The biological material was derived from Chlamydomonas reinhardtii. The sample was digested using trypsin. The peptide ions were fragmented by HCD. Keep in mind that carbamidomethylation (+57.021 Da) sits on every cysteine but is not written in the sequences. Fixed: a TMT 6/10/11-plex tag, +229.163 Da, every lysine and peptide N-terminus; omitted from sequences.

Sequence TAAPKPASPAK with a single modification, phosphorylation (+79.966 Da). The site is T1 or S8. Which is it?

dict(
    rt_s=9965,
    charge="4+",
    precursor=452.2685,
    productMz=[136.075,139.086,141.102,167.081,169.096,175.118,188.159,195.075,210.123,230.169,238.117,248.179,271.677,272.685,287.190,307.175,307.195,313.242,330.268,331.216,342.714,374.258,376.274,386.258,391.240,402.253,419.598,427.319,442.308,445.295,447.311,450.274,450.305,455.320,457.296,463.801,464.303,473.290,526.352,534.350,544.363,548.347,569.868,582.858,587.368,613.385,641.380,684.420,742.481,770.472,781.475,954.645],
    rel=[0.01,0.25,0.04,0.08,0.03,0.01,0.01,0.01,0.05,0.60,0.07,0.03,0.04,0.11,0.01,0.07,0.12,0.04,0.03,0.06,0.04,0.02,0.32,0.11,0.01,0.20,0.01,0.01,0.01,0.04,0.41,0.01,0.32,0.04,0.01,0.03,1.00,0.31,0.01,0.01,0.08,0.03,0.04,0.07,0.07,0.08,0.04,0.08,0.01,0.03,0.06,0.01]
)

The site turns out to be S8: TAAPKPAS(+79.97)PAK. Ion evidence (b2 at 402.253, b5++ at 464.303 and b3 at 473.290) fits S8, not T1.

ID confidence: confident, 99%
Explained peaks:
internal AP-CO	141.102
internal AP	169.096
intact tag	230.169
y3++	272.685
y4-H3PO4++	307.195
b1	331.216
y5-H3PO4++	342.714
a2	374.258
y1	376.274
y6-H3PO4++	391.240
b2	402.253
a3	445.295
y2	447.311
b5++	464.303
b3	473.290
y3-H2O	526.352
y3	544.363
b7++	548.347
y7-H3PO4++	569.868
b8-H3PO4++	582.858
y4-H3PO4	613.385
y5-H3PO4	684.420
y6-H3PO4	781.475